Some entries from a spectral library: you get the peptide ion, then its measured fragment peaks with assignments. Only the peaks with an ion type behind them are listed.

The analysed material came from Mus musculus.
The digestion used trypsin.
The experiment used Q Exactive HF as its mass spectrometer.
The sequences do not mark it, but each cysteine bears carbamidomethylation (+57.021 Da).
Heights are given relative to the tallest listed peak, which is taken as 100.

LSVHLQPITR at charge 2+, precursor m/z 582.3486
101.072 22 Q immonium
110.072 86 H immonium
173.129 26 a2
175.119 66 y1
183.113 13 b2-H2O
201.123 70 b2
486.304 31 y4
596.352 22 y5-H2O
597.331 11 y5-NH3
614.362 49 y5
727.444 100 y6
864.508 77 y7
Conf.: confident

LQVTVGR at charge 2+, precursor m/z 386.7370
112.087 2 R-NH3 immonium
157.109 1 y1-H2O
158.092 12 y1-NH3
173.129 12 int VT-CO
175.119 23 y1
183.113 8 int VT-H2O
201.123 6 int VT
215.114 16 y2-NH3
225.123 16 b2-NH3
232.141 12 y2
242.150 22 b2
314.182 9 y3-NH3
331.208 10 y3
415.230 3 y4-NH3
432.258 46 y4
513.314 4 y5-H2O
514.305 6 y5-NH3
531.325 100 y5
641.379 17 y6-H2O
642.356 36 y6-NH3
659.388 13 y6
Conf.: confident

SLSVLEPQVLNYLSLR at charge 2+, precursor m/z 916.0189
136.076 5 Y immonium
159.113 5 int SV-CO
173.129 12 a2
175.119 6 y1
183.113 3 b2-H2O
185.165 4 int VL-CO
187.108 7 int SV
201.123 15 b2
213.160 5 int VL
215.139 3 int LE-CO
226.119 10 int PQ
243.135 6 int LE
270.145 33 b3-H2O
282.182 7 int LSV-H2O
288.157 8 b3
300.191 2 int LSV
341.218 4 int QVL
369.212 20 b4-H2O
375.234 5 y3
387.223 1 b4
391.196 1 int LNY
429.236 1 int SVLE
438.273 2 int PQVL
482.297 2 b5-H2O
488.320 2 y4
552.315 1 int PQVLN
651.379 4 y5
715.378 2 int PQVLNY
765.424 5 y6
878.513 13 y7
977.579 10 y8
1105.638 2 y9
1185.671 3 y10-NH3
1202.691 100 y10
1331.729 15 y11
1444.804 5 y12
Conf.: confident

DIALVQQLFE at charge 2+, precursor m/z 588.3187
101.071 7 Q immonium
102.055 7 E immonium
120.081 100 F immonium
130.050 10 y1-H2O
148.061 27 y1
157.132 3 int IA-CO
185.129 4 int IA
201.123 65 a2
228.134 10 int VQ
229.119 35 b2
233.165 5 int LF-CO
257.125 10 int QQ
261.161 4 int LF
295.128 22 y2
300.156 41 b3
356.190 3 int VQQ
370.210 4 int QQL
413.239 16 b4
512.307 4 b5
Conf.: confident

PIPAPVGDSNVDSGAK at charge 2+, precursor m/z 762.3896
129.102 17 y1-H2O
130.087 6 y1-NH3
141.102 22 int PA-CO
147.113 7 y1
169.097 20 int PA
169.133 39 int PV-CO
183.149 43 a2
197.128 15 int PV
201.124 6 y2-NH3
211.144 15 b2
218.150 2 y2
254.151 3 int PVG
266.151 3 int PAP
275.171 2 y3
308.198 2 b3
362.204 17 y4
369.177 7 int PVGD
477.232 7 y5
690.340 3 y7
777.370 22 y8
892.404 4 y9
949.420 100 y10
1048.496 32 y11
1145.542 84 y12
1313.635 4 y14
Conf.: confident